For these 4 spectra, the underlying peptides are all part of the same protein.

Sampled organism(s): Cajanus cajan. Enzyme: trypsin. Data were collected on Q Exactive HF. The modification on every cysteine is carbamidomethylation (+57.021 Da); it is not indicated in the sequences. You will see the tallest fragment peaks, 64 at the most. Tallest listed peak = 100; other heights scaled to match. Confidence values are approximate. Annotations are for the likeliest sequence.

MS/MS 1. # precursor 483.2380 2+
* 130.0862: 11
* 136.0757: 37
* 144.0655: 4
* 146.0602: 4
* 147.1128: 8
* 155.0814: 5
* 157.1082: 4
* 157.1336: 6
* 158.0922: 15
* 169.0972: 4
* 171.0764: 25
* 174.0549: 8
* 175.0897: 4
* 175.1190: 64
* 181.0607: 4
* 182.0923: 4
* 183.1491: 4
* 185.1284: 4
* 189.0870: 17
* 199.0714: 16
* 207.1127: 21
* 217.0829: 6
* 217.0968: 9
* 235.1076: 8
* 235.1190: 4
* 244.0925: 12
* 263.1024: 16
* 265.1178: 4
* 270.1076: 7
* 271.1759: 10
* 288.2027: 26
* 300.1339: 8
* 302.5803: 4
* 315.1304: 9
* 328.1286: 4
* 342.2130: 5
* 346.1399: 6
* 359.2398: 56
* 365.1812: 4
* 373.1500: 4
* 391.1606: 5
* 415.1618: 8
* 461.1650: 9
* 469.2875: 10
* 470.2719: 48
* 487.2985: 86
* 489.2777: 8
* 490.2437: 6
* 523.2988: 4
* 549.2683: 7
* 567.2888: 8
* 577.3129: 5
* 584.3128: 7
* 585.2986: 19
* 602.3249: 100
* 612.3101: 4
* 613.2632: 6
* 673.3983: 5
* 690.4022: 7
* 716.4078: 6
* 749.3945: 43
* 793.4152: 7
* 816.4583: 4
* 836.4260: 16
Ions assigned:
mz,ion
602.32,y5
487.30,y4
175.12,y1
359.24,y3
470.27,y4-NH3
749.39,y6
288.20,y2
207.11,internal SF-CO
585.30,y5-NH3
189.09,a2
199.07,b2-H2O
263.10,internal FD
836.43,y7
158.09,y1-NH3
244.09,internal DQ
271.18,y2-NH3
469.29,y4-H2O
315.13,internal DQA
461.17,b4-H2O
217.10,internal SF-H2O
235.11,internal SF
584.31,y5-H2O
157.13,internal AL-CO
217.08,b2
346.14,b3-H2O
391.16,internal FDQ
342.21,y3-NH3
157.11,y1-H2O
185.13,internal AL
Possible peptides:
  ESFDQALR (confidence 0.99)

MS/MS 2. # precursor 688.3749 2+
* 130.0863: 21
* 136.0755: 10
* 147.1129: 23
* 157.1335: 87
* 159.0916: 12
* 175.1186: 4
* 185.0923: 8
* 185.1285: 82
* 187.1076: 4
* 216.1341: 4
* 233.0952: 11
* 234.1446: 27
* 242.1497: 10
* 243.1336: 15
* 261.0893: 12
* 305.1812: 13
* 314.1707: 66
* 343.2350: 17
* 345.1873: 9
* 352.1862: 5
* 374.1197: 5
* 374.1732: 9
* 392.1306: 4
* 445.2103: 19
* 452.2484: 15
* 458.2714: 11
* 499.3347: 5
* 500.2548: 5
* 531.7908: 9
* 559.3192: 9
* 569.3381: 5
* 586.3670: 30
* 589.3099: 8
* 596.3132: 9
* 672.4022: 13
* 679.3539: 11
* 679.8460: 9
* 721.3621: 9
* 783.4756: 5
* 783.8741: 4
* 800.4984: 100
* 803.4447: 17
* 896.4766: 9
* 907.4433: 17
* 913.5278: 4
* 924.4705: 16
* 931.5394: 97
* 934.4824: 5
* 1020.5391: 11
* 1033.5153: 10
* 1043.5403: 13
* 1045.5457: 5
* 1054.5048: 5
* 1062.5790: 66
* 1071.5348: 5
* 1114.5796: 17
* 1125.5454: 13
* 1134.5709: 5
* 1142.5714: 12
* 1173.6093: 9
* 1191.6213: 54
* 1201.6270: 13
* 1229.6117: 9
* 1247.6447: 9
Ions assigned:
mz,ion
800.50,y7
931.54,y8
157.13,a2
185.13,b2
314.17,b3
1062.58,y9
1191.62,y10
586.37,y5
147.11,y1
130.09,y1-NH3
445.21,b4
343.24,y3
243.13,internal LE
261.09,internal EM
458.27,internal LTSR
233.10,internal EM-CO
1033.52,b9
1173.61,y10-H2O
345.19,internal TSR
596.31,y10 2+
531.79,y9 2+
374.17,internal LEM
374.12,internal EMM-H2O
499.33,y4
783.48,y7-NH3
1045.55,y9-NH3
569.34,y5-NH3
913.53,y8-H2O
392.13,internal EMM
Possible peptides:
  ALEMMLTSRPVK (confidence 0.99)
Likely also present: QGADRPLWFASK, charge 2, m/z 688.36; its peaks: y2 234.14, y3 305.18, y4 452.25, b8 924.47, b9 1071.53, b10 1142.57, b11 1229.61, y11 1247.64

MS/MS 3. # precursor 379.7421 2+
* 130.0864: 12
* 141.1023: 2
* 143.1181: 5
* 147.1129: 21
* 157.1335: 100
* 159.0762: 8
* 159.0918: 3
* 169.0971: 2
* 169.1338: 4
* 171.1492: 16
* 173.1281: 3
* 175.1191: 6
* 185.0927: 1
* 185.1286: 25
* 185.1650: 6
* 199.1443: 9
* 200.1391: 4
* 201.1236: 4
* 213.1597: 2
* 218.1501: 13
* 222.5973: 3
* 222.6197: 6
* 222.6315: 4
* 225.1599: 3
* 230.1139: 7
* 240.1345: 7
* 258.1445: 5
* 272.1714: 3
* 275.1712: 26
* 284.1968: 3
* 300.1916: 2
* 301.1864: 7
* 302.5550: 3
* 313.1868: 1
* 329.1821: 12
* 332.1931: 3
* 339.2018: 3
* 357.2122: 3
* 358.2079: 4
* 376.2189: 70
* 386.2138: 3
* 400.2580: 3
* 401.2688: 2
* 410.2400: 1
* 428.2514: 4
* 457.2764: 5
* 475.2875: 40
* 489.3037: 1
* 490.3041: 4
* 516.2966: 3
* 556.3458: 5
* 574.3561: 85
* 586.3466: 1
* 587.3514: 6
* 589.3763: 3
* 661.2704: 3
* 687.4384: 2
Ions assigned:
mz,ion
157.13,a2
574.36,y6
376.22,y4
475.29,y5
275.17,y3
185.13,b2
147.11,y1
171.15,internal VV-CO
218.15,y2
329.18,internal VTGA
130.09,y1-NH3
199.14,internal VV
159.08,internal TG
230.11,internal TGA
185.17,internal IV-CO
258.14,y3-NH3
556.35,y6-H2O
457.28,y5-H2O
200.14,y2-H2O
201.12,y2-NH3
358.21,y4-H2O
357.21,internal VVTG
284.20,b3
300.19,internal VVT
213.16,internal IV
687.44,y7
Possible peptides:
  AIVVTGAK (confidence 0.99)

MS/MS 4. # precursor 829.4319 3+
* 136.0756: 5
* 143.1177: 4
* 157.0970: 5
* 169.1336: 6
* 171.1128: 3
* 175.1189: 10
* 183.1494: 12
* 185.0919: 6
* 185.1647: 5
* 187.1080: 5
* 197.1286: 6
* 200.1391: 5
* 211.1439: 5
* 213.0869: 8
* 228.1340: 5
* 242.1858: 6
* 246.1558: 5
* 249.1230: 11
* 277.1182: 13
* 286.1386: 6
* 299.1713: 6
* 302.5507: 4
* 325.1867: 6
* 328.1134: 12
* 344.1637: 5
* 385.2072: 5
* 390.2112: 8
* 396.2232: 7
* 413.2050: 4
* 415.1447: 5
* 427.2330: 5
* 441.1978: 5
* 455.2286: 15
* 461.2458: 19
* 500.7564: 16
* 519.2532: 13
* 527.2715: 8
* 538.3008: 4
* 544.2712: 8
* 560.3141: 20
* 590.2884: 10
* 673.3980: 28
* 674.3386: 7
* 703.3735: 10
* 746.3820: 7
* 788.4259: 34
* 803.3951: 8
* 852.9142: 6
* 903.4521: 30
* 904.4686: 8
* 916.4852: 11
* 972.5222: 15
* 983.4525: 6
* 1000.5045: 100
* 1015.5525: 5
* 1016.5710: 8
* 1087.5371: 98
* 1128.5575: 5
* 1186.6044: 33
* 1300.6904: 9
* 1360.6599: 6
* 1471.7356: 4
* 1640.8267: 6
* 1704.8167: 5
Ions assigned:
mz,ion
1000.50,y9
1087.54,y10
788.43,y7
1186.60,y11
903.45,y8
673.40,y6
560.31,y5
461.25,y4
500.76,y9 2+
519.25,b5
328.11,internal PDD
916.49,b9
175.12,y1
1300.69,b13
544.27,y10 2+
213.09,internal PD
746.38,b7
286.14,internal DGL
185.09,internal SP
1015.55,b10
441.20,internal PDDL
187.11,internal VS
415.14,internal SPDD
385.21,internal GLVD
200.14,internal NL-CO
157.10,internal SP-CO
228.13,internal NL
246.16,y2
143.12,internal LG-CO
1471.74,y14
171.11,internal LG
Possible peptides:
  GKDAFNLGLVDGLVSPDDLVNTAR (confidence 0.99)

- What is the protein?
  Glyoxysomal fatty acid beta-oxidation multifunctional protein MFP-a (KK1_004404, A0A151STI5).

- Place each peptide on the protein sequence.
  ESFDQALR (36-43), AIVVTGAK (49-56), ALEMMLTSRPVK (157-168), GKDAFNLGLVDGLVSPDDLVNTAR (169-192).

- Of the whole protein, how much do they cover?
  Together they cover 52 out of 759 residues (7%).